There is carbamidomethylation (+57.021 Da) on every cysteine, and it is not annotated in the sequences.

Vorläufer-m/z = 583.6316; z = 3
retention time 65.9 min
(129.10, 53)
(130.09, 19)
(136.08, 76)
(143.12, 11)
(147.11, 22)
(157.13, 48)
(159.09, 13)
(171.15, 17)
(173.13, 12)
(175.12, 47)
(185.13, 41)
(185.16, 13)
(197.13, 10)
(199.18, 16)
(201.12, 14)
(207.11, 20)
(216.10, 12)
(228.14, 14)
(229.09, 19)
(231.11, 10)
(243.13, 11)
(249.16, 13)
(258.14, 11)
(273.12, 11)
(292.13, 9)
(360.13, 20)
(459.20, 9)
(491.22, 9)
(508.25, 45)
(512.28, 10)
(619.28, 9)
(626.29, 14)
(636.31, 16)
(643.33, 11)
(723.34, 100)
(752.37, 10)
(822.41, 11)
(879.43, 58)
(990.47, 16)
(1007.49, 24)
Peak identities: y1 +R (175.12), y4 +GFE (508.25), y5 +Q (636.31), y6 +S (723.34), y7 +V (822.41), y8 +G (879.43), y9 +Q (1007.49), b2 +AL (185.13), b5 +VNN (512.28), b6 +M (643.33), y4-NH3 (491.22), y5-NH3 (619.28), y9-NH3 (990.47), a2 (157.13), internal-SQ (216.10), internal-VQ (228.14), internal-NN (229.09), internal-SQG (273.12), internal-NNM (360.13), internal-VNNM (459.20)
Best match: ALVNNMVQGVSQGFER, 0.99
PTMs: none; Elemental formula: C74H121N23O24S; Matched intensity: 59%; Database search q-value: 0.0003; Order not fixed by the main ion series: A1-L2, V3-N5, G13-E15

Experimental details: Enzymatic digestion was performed using trypsin. Instrument: Q Exactive (fragmentation by HCD).